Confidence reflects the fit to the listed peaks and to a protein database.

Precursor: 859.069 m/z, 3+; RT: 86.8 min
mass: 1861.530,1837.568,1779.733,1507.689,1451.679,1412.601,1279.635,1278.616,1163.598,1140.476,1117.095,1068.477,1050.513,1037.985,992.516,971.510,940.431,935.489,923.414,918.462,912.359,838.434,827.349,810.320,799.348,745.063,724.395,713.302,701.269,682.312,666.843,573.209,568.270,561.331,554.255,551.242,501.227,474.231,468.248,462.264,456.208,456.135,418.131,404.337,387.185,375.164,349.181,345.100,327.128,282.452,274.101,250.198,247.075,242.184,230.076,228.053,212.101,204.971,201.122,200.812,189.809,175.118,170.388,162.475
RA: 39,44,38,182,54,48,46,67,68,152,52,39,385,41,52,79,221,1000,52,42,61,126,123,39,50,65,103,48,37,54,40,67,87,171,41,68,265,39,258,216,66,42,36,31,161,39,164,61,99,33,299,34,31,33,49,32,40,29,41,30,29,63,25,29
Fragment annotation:
175.118 → y1
349.181 → y3
462.264 → y4
561.331 → y5
724.395 → y6
838.434 → y7
935.489 → y8
468.248 → y8²⁺
1050.513 → y9
1163.598 → y10
1278.616 → y11
1507.689 → y14
1037.985 → y19²⁺
274.101 → b2
387.185 → b3
501.227 → b4
713.302 → b6
827.349 → b7
940.431 → b8
918.462 → y8-NH3
810.320 → b7-NH3
799.348 → a7
201.122 → int. LS
212.101 → int. NP
230.076 → int. DN
327.128 → int. NPD
345.100 → int. GGDD
375.164 → int. PNY
474.231 → int. PNYV
568.270 → int. PDNLQ
Possible sequences:
#1 (cam)-TDLNPDNLQGGDDLDPNYVLSSR, 60%
#2 TD(cam)LNPDNLQGGDDLDPNYVLSSR, 10%
Observed mass: 2574.185 Da

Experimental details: Organism of origin: Homo sapiens. Protease: trypsin. Run on Orbitrap Fusion Lumos, fragmented with HCD.